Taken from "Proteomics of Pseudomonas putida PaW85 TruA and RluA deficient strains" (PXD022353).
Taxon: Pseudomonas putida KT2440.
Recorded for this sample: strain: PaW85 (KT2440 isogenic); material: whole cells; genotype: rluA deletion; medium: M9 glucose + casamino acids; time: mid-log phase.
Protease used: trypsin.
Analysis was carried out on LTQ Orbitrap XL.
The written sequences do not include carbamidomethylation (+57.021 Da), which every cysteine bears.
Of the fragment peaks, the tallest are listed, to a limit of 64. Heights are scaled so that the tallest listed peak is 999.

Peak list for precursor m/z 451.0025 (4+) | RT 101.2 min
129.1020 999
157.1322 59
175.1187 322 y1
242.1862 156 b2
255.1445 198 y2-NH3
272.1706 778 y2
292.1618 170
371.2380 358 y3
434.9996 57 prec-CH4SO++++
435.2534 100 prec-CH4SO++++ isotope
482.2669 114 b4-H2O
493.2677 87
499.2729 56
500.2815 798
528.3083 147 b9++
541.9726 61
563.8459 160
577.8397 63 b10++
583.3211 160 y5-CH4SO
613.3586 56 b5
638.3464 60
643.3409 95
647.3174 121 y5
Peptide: LKEELKLSNVM[Oxidation]EVPR, 0.98
Modified residues: oxidation on M11
Calculated monoisotopic mass: 1799.9815 Da
Precursor error: -0.3 ppm
Protein match: Large ribosomal subunit protein uL5 (rplE, Q88QM3)
Protein positions: 16-30
Neutral mass: 1799.981 Da